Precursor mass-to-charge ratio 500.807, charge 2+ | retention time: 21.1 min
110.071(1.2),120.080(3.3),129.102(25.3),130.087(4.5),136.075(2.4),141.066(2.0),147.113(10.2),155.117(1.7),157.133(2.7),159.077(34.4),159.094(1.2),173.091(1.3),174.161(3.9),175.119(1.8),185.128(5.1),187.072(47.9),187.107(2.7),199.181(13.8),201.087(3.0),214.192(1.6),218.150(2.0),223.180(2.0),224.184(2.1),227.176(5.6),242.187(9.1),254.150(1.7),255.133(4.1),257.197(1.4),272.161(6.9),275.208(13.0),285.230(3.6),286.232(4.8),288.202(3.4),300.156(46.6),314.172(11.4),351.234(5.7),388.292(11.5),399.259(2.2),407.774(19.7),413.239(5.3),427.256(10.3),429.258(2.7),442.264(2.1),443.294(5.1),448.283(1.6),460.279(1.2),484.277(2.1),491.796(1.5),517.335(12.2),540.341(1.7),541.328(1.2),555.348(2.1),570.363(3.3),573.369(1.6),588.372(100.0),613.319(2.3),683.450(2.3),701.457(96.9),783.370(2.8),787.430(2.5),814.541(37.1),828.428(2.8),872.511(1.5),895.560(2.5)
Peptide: DALIAELKK (very high)
Chemical formula: C45H81N11O14
Calculated mass: 999.5964 Da
Backbone bonds with an ion: 8 of 8
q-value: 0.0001
Species: Methanococcus maripaludis
Measured neutral mass: 999.599 Da
Marked peaks: 147.113 is y1; 275.208 is y2; 388.292 is y3; 517.335 is y4; 588.372 is y5; 701.457 is y6; 351.234 is y6^2; 814.541 is y7; 407.774 is y7^2; 443.294 is y8^2; 187.072 is b2; 300.156 is b3; 413.239 is b4; 484.277 is b5; 613.319 is b6; 129.102 is y1-H2O; 130.087 is y1-NH3; 257.197 is y2-H2O; 570.363 is y5-H2O; 683.450 is y6-H2O; 399.259 is y7-NH3^2; 159.077 is a2; 272.161 is a3; 491.796 is prec-H2O^2; 157.133 is internal-AL-CO; 173.091 is internal-AE-CO; 185.128 is internal-AL; 199.181 is internal-LI-CO; 201.087 is internal-AE; 214.192 is internal-LK-CO; 227.176 is internal-LI; 242.187 is internal-LK; 314.172 is internal-IAE; 427.256 is internal-LIAE; 442.264 is internal-AELK

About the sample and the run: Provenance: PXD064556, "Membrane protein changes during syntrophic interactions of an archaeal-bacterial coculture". The study's record names Nitratidesulfovibrio vulgaris str. Hildenborough and Methanococcus maripaludis S2. Protein cleavage by trypsin. MS instrument: Orbitrap Exploris 480 | fragmentation: HCD.